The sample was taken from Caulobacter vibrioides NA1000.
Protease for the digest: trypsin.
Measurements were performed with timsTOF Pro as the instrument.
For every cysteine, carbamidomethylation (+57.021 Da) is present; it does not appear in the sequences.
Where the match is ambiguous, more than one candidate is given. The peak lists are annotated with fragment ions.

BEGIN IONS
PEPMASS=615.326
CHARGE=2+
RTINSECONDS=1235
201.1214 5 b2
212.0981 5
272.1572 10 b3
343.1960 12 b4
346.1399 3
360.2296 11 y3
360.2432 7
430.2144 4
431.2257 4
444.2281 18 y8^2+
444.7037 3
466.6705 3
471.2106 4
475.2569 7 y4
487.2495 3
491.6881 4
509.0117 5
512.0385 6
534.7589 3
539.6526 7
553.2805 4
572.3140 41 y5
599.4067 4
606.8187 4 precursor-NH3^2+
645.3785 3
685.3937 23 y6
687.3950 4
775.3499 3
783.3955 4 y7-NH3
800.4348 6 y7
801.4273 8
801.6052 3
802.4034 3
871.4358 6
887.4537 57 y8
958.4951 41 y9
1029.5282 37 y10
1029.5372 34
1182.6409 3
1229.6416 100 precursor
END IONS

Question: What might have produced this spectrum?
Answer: SLAASDLPDGKR
Confidence: high, 99%
Other contenders: none close

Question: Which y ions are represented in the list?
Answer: y3, y4, y5, y6, y7, y8, y9 and y10.

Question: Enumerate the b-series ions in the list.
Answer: b2, b3 and b4.

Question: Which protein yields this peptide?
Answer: Conserved hypothetical cytosolic protein (CCNA_01109, A0A0H3C8N6), residues 256 to 267.

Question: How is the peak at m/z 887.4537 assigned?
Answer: The peak at m/z 887.4537 belongs to y8, i.e. the last 8 residues (SDLPDGKR), charge 1+.